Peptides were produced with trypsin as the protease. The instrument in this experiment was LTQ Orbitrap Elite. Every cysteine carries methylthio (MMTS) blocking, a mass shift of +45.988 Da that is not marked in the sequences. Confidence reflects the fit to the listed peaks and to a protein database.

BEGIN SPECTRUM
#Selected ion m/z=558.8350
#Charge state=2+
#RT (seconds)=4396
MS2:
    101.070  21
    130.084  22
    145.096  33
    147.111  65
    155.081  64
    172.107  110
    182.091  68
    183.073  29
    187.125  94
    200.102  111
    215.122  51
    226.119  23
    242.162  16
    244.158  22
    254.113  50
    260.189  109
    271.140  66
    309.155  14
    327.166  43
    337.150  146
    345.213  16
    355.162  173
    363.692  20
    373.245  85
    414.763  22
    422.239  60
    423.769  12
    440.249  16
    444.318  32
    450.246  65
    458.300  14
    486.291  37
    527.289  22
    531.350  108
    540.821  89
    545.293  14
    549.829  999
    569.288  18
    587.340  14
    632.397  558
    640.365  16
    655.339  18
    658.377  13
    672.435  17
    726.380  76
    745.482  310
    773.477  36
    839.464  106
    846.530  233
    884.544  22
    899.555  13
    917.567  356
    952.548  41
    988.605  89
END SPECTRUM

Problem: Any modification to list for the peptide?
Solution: No, none.

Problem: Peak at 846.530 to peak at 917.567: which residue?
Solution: The separation is 71.037, consistent with alanine (A) at residue mass 71.037.

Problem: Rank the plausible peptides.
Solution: QAATITSALLK
Posterior probability: 99%
Next best: none in contention

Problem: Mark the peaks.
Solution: a1 = 101.070; y1-17 = 130.084; y1 = 147.111; a2 = 172.107; b2-18 = 182.091; b2 = 200.102; b3-17 = 254.113; b3 = 271.140; b4-17 = 355.162; y7(2+) = 373.245; y8-18(2+) = 414.763; y8(2+) = 423.769; y4 = 444.318; y10-17(2+) = 486.291; y5 = 531.350; precursor-18(2+) = 549.829; b6-17 = 569.288; y6 = 632.397; b7-18 = 655.339; b8-18 = 726.380; y7 = 745.482; b9-18 = 839.464; y8 = 846.530; y9-18 = 899.555; y9 = 917.567; b10-18 = 952.548; y10 = 988.605

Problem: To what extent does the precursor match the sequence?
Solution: The mass error is +0.4 ppm, as the calculated m/z is 558.8348.

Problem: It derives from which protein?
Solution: MACPF domain-containing protein (POCTA_138.1.T0030119, A0A8S1RWS6, Paramecium octaurelia), residues 258 to 268 (not unique: other genes encoding it, 2).